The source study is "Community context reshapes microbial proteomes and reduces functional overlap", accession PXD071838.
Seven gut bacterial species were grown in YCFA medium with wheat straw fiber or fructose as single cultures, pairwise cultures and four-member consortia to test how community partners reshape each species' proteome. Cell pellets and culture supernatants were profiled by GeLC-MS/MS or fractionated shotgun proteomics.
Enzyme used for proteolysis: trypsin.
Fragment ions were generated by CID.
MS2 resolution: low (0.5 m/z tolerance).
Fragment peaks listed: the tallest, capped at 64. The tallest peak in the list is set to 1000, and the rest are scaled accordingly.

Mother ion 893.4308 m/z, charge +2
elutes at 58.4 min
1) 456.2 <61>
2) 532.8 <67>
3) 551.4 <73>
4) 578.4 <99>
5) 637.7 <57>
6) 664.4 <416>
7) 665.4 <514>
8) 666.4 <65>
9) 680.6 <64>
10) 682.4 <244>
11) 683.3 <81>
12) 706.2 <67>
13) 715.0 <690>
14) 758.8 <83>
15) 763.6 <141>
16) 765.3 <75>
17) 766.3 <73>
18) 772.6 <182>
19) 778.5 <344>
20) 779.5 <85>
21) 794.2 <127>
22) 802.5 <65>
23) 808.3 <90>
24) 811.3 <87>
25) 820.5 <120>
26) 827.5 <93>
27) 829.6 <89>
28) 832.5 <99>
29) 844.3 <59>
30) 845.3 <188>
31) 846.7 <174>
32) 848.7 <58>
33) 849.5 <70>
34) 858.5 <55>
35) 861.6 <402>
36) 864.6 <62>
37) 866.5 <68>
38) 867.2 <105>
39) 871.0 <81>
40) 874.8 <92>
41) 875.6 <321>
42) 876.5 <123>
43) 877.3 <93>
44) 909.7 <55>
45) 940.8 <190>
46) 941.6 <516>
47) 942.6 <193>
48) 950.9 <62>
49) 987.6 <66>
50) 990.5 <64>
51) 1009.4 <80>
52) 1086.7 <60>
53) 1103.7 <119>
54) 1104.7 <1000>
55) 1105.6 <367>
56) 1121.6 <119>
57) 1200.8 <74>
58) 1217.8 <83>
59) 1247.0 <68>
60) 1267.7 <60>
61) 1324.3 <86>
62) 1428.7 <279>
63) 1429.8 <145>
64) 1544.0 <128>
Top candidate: EIDPNIYYISDGTGTK
Confidence in the match: confident, 99%
Other possibilities: none close
Formula: C79H120N18O29
Calculated mass: 1784.8469 Da
Intensity explained: 62%
Stretches of unproven order: E1-I2, P4-N5, D11-K16
Annotated peaks: 578.4: y6, 665.4: y7, 778.5: y8, 941.6: y9, 1104.7: y10, 1217.8: y11, 1428.7: y13, 715.0: y13²⁺, 1544.0: y14, 772.6: y14²⁺, 682.4: b6, 845.3: b7, 1121.6: b9, 1086.7: y10-H2O, 763.6: y14-H2O²⁺, 551.4: b5-H2O, 664.4: b6-H2O, 827.5: b7-H2O, 990.5: b8-H2O, 1103.7: b9-H2O, 683.3: b6 iso1, 779.5: y8 iso1, 942.6: y9 iso1, 1105.6: y10 iso1, 1429.8: y13 iso1